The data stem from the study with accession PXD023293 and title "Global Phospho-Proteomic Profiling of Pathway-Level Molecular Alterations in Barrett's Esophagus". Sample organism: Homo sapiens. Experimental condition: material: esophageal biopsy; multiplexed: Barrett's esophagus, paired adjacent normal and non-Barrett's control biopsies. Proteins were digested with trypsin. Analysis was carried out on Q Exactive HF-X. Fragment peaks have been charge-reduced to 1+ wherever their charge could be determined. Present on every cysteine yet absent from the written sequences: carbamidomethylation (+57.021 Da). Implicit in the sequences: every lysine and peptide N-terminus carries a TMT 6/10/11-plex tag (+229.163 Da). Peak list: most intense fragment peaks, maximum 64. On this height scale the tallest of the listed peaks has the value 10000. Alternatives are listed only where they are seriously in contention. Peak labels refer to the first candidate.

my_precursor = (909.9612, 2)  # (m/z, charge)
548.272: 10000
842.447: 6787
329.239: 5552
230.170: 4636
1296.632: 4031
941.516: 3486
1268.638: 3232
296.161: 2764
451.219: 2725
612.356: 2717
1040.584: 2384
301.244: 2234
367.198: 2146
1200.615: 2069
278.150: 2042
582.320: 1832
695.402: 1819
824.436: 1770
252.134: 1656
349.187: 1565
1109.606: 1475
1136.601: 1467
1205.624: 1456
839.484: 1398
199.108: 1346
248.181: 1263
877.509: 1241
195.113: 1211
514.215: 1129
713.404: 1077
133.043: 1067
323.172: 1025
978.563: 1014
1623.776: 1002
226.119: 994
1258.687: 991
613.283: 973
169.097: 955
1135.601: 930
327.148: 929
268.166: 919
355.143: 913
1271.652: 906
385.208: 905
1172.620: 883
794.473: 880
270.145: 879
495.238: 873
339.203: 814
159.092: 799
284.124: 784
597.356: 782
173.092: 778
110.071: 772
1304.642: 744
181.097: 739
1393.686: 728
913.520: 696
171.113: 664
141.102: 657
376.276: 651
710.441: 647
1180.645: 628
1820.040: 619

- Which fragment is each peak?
  m/z 133.04: imm(C(cam))
m/z 141.10: int PA-28
m/z 169.10: int PA
m/z 171.11: int PT-28
m/z 173.09: int TA
m/z 181.10: int PT-18
m/z 195.11: int PP
m/z 199.11: int PT
m/z 230.17: tag ion
m/z 252.13: int PTA-18
m/z 270.15: int PTA
m/z 278.15: int PPT-18
m/z 284.12: int PAD
m/z 296.16: int PPT
m/z 301.24: a(1)
m/z 329.24: b(1)
m/z 367.20: int APPT
m/z 451.22: y(4)
m/z 514.22: int PADTE
m/z 548.27: y(5)
m/z 612.36: b(4)
m/z 613.28: int PADTEV
m/z 713.40: b(5)
m/z 824.44: b(6)-18
m/z 842.45: b(6)
m/z 913.52: a(7)
m/z 941.52: b(7)
m/z 1040.58: b(8)
m/z 1172.62: a(9)
m/z 1200.62: b(9)
m/z 1271.65: b(10)

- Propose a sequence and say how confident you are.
  VPADTEVVCAPPTAY 99%

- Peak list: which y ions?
  y4 and y5.

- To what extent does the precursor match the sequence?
  The theoretical m/z is 909.9609, which gives an error of +0.3 ppm.

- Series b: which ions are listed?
  b1, b4, b5, b6, b7, b8, b9 and b10.